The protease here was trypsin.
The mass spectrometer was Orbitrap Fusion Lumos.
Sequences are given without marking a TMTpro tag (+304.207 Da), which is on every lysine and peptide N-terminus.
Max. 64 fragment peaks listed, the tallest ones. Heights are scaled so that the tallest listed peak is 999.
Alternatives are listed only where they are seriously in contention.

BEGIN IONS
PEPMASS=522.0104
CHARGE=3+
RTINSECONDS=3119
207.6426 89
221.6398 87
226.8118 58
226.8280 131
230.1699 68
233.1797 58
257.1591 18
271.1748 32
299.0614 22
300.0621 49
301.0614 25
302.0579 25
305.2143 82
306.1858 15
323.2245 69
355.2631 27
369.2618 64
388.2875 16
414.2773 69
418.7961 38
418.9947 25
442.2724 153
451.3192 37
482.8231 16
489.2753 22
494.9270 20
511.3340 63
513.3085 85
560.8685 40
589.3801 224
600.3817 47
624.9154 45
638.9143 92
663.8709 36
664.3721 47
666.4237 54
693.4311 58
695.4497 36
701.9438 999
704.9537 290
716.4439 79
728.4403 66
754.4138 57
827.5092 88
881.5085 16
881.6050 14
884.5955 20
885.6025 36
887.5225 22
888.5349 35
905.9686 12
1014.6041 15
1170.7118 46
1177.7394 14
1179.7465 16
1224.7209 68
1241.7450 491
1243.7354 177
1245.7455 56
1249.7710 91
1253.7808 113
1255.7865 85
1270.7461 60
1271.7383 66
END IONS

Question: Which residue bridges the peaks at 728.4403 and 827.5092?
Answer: The two peaks differ by 99.0689; this matches valine (V), residue mass 99.0684.

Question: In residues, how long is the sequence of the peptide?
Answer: The peptide is 9 residues long.

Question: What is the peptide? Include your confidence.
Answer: KVQGVGVLR, probability 0.99

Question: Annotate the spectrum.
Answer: 271.1748 y2-NH3 | 305.2143 tag ion | 369.2618 b1++ | 418.7961 b2++ | 482.8231 b3++ | 511.3340 b4++ | 560.8685 b5++ | 589.3801 b6++ | 600.3817 y6 | 638.9143 b7++ | 695.4497 b8++ | 728.4403 y7 | 827.5092 y8

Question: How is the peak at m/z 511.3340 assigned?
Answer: m/z 511.3340 represents b4++, namely the first 4 residues (KVQG), charge 2+.